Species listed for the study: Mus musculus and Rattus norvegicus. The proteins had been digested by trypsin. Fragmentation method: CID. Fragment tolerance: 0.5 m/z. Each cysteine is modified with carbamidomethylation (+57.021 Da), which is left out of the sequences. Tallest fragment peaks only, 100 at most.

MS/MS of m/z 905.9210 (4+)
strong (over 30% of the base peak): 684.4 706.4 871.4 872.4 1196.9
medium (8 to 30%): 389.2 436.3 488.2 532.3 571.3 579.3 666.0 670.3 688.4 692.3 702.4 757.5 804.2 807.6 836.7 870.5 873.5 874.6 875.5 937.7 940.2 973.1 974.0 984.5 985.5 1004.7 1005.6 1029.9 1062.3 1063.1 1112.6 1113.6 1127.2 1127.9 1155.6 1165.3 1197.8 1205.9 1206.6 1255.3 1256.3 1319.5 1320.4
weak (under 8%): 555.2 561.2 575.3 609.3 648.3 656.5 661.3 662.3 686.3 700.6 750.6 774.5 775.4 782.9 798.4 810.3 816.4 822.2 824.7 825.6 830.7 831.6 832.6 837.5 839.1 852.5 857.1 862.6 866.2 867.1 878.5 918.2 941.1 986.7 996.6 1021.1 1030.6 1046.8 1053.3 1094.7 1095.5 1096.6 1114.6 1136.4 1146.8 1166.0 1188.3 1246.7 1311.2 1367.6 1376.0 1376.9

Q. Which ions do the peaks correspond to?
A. 532.3 (y4), 661.3 (y5), 774.5 (y6), 871.4 (y7), 436.3 (y7++), 984.5 (y8), 1112.6 (y9), 937.7 (y16++), 973.1 (y17++), 1029.9 (y18++), 686.3 (b6), 874.6 (b15++), 940.2 (b16++), 1004.7 (b17++), 670.3 (b17+++), 1062.3 (b18++), 1205.9 (b21++), 804.2 (b21+++), 1255.3 (b22++), 1319.5 (b23++), 807.6 (y14++ or y21+++), 1196.9 (b21-H2O++ or b21-NH3++), 872.4 (y7 13C), 985.5 (y8 13C)

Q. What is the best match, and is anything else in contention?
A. KLEDAEKEEEQSM[Oxidation]LAMEDEGTVQLPLEGHYR, probability 95%

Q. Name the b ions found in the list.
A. b6, b15, b16, b17, b18, b21, b22 and b23.

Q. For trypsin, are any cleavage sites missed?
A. 2 skipped, after K1 and K7.

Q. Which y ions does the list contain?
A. y4, y5, y6, y7, y8, y9, y16, y17 and y18.

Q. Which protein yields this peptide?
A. Sodium-driven chloride bicarbonate exchanger (Slc4a10, Q5DTL9, Mus musculus), residues 1046 to 1076 (shared; other genes: 1).